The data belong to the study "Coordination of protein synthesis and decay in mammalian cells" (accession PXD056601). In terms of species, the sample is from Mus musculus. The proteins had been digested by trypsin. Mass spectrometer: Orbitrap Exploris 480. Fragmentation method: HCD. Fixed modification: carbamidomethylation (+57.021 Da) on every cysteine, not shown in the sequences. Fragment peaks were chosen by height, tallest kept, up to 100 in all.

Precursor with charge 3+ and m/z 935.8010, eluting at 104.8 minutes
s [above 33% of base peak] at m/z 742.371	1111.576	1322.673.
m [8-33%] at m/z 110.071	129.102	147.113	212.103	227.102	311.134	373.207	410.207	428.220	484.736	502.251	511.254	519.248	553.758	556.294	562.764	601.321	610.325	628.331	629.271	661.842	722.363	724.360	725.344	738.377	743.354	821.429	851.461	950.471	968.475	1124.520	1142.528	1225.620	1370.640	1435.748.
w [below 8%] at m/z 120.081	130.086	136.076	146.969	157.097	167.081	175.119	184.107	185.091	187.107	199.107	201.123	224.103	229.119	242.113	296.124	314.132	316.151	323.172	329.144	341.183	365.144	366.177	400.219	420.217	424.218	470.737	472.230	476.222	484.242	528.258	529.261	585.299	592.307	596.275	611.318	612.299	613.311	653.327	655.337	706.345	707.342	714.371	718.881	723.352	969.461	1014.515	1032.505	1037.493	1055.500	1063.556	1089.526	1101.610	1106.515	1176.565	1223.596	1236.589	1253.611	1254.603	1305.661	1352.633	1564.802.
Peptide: SPGSVTVNPESSVEIPNPYLHVEPEK (prob. 60%) / PSGSVTVNPESSVEIPNPYLHVEPEK (prob. 35%)
Two adjacent residues could be the other way round.
Measured neutral mass: 2804.381 Da
Matched peaks under the best match: 110.071 -> immonium H | 129.102 -> y1-H2O | 130.086 -> y1-NH3 | 136.076 -> immonium Y | 147.113 -> y1 | 157.097 -> a2 | 167.081 -> b2-H2O | 184.107 -> int NP-CO | 185.091 -> b2 | 187.107 -> y3++ | 199.107 -> int PE-CO | 201.123 -> int VT | 212.103 -> int NP | 224.103 -> b3-H2O | 227.102 -> int PE | 229.119 -> int VE | 242.113 -> b3 | 296.124 -> int PES-H2O | 311.134 -> b4-H2O | 314.132 -> int PES | 316.151 -> int SVE | 329.144 -> b4 | 341.183 -> int PGSV | 366.177 -> int HVE | 373.207 -> y3 | 400.219 -> a5 | 410.207 -> b5-H2O | 428.220 -> b5 | 484.242 -> y4-H2O | 502.251 -> y4 | 511.254 -> b6-H2O | 529.261 -> b6 | 556.294 -> y9++ | 585.299 -> int PNPYL | 601.321 -> y5 | 610.325 -> b7-H2O | 613.311 -> y10++ | 628.331 -> b7 | 653.327 -> y11-NH3++ | 661.842 -> y11++ | 722.363 -> int PNPYLH | 724.360 -> b8-H2O | 725.344 -> b8-NH3 | 738.377 -> y6 | 742.371 -> b8 | 851.461 -> y7 | 950.471 -> b10-H2O | 968.475 -> b10 | 1014.515 -> y8 | 1032.505 -> y18++ | 1037.493 -> b11-H2O | 1055.500 -> b11 | 1089.526 -> y19++ | 1111.576 -> y9 | 1124.520 -> b12-H2O | 1142.528 -> b12 | 1223.596 -> b13-H2O | 1225.620 -> y10 | 1305.661 -> y11-NH3 | 1322.673 -> y11 | 1352.633 -> b14-H2O | 1370.640 -> b14 | 1435.748 -> y12 | 1564.802 -> y13